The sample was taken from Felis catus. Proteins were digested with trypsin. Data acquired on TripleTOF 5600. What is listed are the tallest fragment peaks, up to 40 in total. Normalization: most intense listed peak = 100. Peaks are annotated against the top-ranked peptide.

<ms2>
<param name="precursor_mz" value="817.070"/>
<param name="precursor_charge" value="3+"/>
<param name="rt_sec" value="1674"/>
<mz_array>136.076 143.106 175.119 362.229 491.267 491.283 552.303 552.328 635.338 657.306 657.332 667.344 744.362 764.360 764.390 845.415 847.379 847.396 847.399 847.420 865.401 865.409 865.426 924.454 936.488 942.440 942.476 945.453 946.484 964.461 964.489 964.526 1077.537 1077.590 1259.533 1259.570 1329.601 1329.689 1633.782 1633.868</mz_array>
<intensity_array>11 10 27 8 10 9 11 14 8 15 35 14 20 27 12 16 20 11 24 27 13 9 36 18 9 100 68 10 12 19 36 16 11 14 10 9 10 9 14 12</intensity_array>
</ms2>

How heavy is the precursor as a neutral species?
2448.188 Da, from (m/z − 1.00728) × 3.

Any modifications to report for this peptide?
Yes, specifically an iTRAQ 8-plex tag on the N-terminus.

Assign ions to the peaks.
175.119 is y1, 657.332 is y5, 744.362 is y6, 845.415 is y7, 942.476 is y8, 1259.533 is y11, 362.229 is b1, 491.283 is b2, 635.338 is b4, 764.360 is b5, 865.426 is b6, 964.489 is b7, 1077.590 is b8, 924.454 is y8-H2O, 847.420 is b6-H2O, 946.484 is b7-H2O

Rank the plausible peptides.
1. (itraq8)-GESGETVLLDSDPTSPQQER: near certain, 99%